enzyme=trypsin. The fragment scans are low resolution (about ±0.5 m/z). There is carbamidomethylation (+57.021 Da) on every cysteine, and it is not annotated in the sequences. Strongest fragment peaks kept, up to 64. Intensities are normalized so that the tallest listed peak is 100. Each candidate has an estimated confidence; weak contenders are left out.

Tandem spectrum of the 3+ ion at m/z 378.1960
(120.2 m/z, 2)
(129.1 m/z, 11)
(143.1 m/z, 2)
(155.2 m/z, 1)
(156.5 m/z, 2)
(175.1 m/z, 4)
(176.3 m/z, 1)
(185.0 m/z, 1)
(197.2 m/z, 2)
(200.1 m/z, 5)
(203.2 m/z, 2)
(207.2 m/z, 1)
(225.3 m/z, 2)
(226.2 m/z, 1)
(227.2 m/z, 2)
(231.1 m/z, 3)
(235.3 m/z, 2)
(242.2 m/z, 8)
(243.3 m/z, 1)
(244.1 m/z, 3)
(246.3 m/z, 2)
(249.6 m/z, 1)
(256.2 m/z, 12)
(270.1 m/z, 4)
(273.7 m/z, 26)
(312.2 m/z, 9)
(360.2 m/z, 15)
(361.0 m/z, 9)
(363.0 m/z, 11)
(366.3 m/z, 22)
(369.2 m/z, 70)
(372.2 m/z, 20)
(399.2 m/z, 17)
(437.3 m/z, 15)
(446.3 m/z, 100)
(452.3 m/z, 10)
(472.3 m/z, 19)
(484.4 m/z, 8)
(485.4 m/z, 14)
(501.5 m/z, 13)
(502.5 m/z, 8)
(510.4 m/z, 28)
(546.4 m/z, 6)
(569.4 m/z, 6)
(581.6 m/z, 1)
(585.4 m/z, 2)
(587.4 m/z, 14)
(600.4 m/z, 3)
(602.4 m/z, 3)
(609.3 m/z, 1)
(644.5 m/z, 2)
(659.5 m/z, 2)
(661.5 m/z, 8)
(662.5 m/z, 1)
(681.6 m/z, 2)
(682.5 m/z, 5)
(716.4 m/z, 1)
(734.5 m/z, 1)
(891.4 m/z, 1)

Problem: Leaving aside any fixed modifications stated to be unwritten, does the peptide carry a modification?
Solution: No reportable modification.

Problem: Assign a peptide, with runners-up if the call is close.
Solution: LKTEDFSHR
How sure: 99%

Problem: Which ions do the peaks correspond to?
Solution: 175.1 = y1, 312.2 = y2, 399.2 = y3, 200.1 = y3++, 546.4 = y4, 273.7 = y4++, 661.5 = y5, 891.4 = y7, 446.3 = y7++, 510.4 = y8++, 242.2 = b2, 472.3 = b4, 587.4 = b5, 437.3 = y7-H2O++, 501.5 = y8-H2O++, 225.3 = b2-NH3, 569.4 = b5-H2O, 662.5 = y5 M+1